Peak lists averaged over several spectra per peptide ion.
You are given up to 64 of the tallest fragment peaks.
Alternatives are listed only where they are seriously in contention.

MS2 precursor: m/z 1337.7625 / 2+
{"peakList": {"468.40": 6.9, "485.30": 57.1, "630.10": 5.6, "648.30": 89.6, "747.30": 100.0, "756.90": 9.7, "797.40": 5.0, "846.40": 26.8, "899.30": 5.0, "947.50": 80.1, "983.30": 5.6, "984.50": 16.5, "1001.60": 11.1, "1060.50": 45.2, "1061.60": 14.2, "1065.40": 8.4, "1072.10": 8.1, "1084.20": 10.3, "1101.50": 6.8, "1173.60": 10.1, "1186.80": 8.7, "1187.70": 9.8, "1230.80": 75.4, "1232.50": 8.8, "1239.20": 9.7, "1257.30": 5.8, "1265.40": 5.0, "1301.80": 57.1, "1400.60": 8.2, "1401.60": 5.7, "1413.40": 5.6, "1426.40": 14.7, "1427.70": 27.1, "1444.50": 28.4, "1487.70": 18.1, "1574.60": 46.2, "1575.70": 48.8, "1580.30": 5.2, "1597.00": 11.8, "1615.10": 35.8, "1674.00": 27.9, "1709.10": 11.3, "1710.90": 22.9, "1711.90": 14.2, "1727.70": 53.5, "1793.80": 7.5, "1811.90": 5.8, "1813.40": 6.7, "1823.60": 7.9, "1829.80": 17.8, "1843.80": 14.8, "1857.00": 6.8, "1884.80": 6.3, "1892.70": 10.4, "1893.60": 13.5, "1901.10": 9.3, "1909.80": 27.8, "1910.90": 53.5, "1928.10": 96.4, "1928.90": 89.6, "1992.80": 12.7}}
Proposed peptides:
1) SNLGVVGFGGLVSSVAGLITVVYPQLK [99%]
Formula: C124H204N30O35
Calculated mass: 2673.5105 Da
Bond coverage: 15 of 26
Protein: Peroxisomal membrane protein 11A (Pex11a, O70597)
Identified fragments: [(485.30, "y4"), (630.10, "y5-H2O"), (648.30, "y5"), (747.30, "y6"), (846.40, "y7"), (947.50, "y8"), (983.30, "b11-H2O"), (984.50, "b11-NH3"), (1001.60, "b11"), (1060.50, "y9"), (1061.60, "y9 13C"), (1173.60, "y10"), (1187.70, "b13"), (1230.80, "y11"), (1301.80, "y12"), (1400.60, "y13"), (1401.60, "y13 13C"), (1427.70, "b16-NH3"), (1444.50, "b16"), (1487.70, "y14"), (1574.60, "y15"), (1575.70, "y15 13C"), (1615.10, "b18"), (1674.00, "y16"), (1710.90, "b19-NH3"), (1711.90, "b19-NH3 13C"), (1727.70, "b19"), (1811.90, "b20-NH3"), (1843.80, "y18"), (1901.10, "y19"), (1909.80, "b21-H2O"), (1910.90, "b21-NH3"), (1928.10, "b21"), (1928.90, "b21 13C")]

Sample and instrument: Taxonomy: Rattus norvegicus. The spectra were recorded with CID fragmentation. Fragment m/z values are accurate only to about 0.5.